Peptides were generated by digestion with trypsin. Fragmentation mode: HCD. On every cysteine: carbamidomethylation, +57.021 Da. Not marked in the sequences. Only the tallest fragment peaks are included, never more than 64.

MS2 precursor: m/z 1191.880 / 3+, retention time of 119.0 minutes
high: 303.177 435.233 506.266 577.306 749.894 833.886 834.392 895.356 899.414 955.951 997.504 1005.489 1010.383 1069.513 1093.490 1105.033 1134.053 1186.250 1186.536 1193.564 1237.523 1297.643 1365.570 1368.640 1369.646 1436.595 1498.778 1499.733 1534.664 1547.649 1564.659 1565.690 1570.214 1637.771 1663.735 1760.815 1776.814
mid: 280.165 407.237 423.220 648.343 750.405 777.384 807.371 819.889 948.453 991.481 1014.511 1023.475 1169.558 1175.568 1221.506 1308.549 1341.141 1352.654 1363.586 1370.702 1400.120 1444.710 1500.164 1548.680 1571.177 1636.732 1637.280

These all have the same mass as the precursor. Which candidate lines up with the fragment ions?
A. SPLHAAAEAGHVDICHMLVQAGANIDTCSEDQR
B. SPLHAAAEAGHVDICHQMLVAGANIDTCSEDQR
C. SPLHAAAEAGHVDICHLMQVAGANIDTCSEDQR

Answer: A
Matching b and y ions: 24 for A, 18 for B and 20 for C.

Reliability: 99%
Fragment ions:
303.177  y2+
895.356  y7+
1010.383  y8+
1237.523  y10+
1308.549  y11+
1365.570  y12+
1436.595  y13+
1564.659  y14+
1663.735  y15+
1776.814  y16+
1363.586  y24++
1534.664  y28++
1570.214  y29++
435.233  b4+
506.266  b5+
577.306  b6+
648.343  b7+
777.384  b8+
833.886  b16++
899.414  b17++
955.951  b18++
1005.489  b19++
1069.513  b20++
1105.033  b21++
1547.649  y14-NH3+
280.165  b3-H2O+
407.237  a4+
834.392  b16++ M+1